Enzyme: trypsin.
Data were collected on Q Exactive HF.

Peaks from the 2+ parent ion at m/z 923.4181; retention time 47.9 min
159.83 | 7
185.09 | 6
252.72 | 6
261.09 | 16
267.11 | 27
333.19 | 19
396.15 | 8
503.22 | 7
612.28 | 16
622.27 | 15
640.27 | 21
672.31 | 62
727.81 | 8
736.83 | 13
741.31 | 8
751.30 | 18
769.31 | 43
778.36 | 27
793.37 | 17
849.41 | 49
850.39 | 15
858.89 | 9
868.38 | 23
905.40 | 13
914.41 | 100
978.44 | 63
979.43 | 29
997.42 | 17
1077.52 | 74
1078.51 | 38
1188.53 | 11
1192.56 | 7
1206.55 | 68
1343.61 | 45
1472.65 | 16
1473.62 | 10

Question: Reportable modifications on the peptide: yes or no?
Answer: None to report.

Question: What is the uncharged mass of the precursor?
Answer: A neutral mass of 1844.822 Da follows from (m/z − 1.00728) × 2.

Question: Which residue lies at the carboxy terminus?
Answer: R (arginine).

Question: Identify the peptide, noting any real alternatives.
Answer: EMLEHEVEASQTEGTR [99%]

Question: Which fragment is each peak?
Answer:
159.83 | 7 n/a
185.09 | 6 n/a
252.72 | 6 n/a
261.09 | 16 b2
267.11 | 27 internal EH
333.19 | 19 y3
396.15 | 8 internal EHE
503.22 | 7 b4
612.28 | 16 a5
622.27 | 15 b5-H2O
640.27 | 21 b5
672.31 | 62 y12++
727.81 | 8 y13-H2O++
736.83 | 13 y13++
741.31 | 8 n/a
751.30 | 18 b6-H2O
769.31 | 43 b6
778.36 | 27 y7
793.37 | 17 y14++
849.41 | 49 y8
850.39 | 15 b7-H2O
858.89 | 9 y15++
868.38 | 23 b7
905.40 | 13 n/a
914.41 | 100 precursor-H2O++
978.44 | 63 y9
979.43 | 29 b8-H2O
997.42 | 17 b8
1077.52 | 74 y10
1078.51 | 38 n/a
1188.53 | 11 y11-H2O
1192.56 | 7 n/a
1206.55 | 68 y11
1343.61 | 45 y12
1472.65 | 16 y13
1473.62 | 10 n/a

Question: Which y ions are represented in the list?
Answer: y3, y7, y8, y9, y10, y11, y12, y13, y14 and y15.

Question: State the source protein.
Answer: 6-phospho-beta-glucosidase (BATR1942_17235, A0ABM5M2X5), residues 265 to 280.

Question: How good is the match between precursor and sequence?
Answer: The error is +0.3 ppm, given a calculated m/z of 923.4178.

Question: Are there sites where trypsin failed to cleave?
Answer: No.